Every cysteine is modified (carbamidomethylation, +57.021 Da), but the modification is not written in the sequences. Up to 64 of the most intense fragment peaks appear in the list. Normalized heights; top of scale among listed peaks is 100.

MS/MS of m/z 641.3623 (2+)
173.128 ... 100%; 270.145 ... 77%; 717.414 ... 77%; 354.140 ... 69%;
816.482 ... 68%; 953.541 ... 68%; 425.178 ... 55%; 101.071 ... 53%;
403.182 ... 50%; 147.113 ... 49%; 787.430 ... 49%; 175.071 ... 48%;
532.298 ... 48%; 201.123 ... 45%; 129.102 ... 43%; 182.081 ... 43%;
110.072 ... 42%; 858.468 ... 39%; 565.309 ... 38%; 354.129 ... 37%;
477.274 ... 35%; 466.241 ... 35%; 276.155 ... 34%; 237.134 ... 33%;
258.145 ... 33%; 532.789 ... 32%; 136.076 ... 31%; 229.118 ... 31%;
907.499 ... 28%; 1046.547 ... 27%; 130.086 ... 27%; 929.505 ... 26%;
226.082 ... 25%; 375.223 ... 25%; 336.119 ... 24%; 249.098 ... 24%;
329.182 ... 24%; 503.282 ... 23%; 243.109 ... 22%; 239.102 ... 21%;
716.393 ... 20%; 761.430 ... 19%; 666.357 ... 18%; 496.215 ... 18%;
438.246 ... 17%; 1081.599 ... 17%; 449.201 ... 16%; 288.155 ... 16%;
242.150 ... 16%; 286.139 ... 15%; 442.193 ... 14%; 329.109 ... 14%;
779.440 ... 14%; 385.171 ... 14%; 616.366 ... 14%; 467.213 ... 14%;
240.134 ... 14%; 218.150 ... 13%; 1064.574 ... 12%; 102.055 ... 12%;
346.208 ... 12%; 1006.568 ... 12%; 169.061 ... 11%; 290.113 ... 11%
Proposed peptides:
1) SIQHVTIQVEK (99%)
Modified residues: none; Precursor mass error: +0.9 ppm; Cleavages seen: 9 of 10; Measured neutral mass: 1280.710 Da; Termini: one end was not made by the enzyme
Assigned peaks:
173.128 ... 100% a2; 270.145 ... 77% ?; 717.414 ... 77% y6; 354.140 ... 69% ?;
816.482 ... 68% y7; 953.541 ... 68% y8; 425.178 ... 55% ?; 101.071 ... 53% immonium Q;
403.182 ... 50% ?; 147.113 ... 49% y1; 787.430 ... 49% ?; 175.071 ... 48% ?;
532.298 ... 48% y9-H2O++; 201.123 ... 45% b2; 129.102 ... 43% y1-H2O; 182.081 ... 43% ?;
110.072 ... 42% immonium H; 858.468 ... 39% ?; 565.309 ... 38% b5; 354.129 ... 37% ?;
477.274 ... 35% y8++; 466.241 ... 35% b4; 276.155 ... 34% y2; 237.134 ... 33% HV internal;
258.145 ... 33% y2-H2O; 532.789 ... 32% y9-NH3++; 136.076 ... 31% ?; 229.118 ... 31% VE internal;
907.499 ... 28% b8; 1046.547 ... 27% ?; 130.086 ... 27% y1-NH3; 929.505 ... 26% ?;
226.082 ... 25% ?; 375.223 ... 25% y3; 336.119 ... 24% ?; 249.098 ... 24% ?;
329.182 ... 24% b3; 503.282 ... 23% y4; 243.109 ... 22% ?; 239.102 ... 21% ?;
716.393 ... 20% ?; 761.430 ... 19% b7-H2O; 666.357 ... 18% b6; 496.215 ... 18% ?;
438.246 ... 17% a4; 1081.599 ... 17% y9; 449.201 ... 16% ?; 288.155 ... 16% ?;
242.150 ... 16% IQ internal; 286.139 ... 15% ?; 442.193 ... 14% ?; 329.109 ... 14% ?;
779.440 ... 14% b7; 385.171 ... 14% ?; 616.366 ... 14% y5; 467.213 ... 14% ?;
240.134 ... 14% ?; 218.150 ... 13% ?; 1064.574 ... 12% y9-NH3; 102.055 ... 12% immonium E;
346.208 ... 12% ?; 1006.568 ... 12% b9; 169.061 ... 11% ?; 290.113 ... 11% ?

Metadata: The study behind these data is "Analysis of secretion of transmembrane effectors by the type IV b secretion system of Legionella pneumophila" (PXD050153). Species: Legionella pneumophila. Digestion enzyme: trypsin. Spectra were recorded on Q Exactive using HCD fragmentation.